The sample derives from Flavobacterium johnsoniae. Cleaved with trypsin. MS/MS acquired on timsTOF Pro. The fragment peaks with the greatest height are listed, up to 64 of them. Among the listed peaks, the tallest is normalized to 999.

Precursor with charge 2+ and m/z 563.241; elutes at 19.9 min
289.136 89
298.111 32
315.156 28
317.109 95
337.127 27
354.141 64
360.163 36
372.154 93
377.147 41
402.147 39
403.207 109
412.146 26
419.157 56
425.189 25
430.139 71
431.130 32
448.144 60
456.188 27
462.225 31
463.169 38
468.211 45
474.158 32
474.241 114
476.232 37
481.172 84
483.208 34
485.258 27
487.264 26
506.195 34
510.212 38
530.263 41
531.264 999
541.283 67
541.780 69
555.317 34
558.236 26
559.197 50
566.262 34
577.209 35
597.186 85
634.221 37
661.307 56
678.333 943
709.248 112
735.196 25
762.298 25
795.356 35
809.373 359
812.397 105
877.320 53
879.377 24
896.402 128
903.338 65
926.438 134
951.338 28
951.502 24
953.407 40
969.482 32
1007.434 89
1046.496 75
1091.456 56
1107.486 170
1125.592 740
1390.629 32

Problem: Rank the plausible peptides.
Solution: DGGSMFGANNR 0.99

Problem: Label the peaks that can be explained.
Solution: {"b4": 317.109, "y3": 403.207, "b5-H2O": 430.139, "b5": 448.144, "y9-H2O^2+": 468.211, "y4": 474.241, "y5": 531.264, "b6-H2O": 577.209, "b7-H2O": 634.221, "y6-NH3": 661.307, "y6": 678.333, "y7": 809.373, "y8-NH3": 879.377, "y8": 896.402}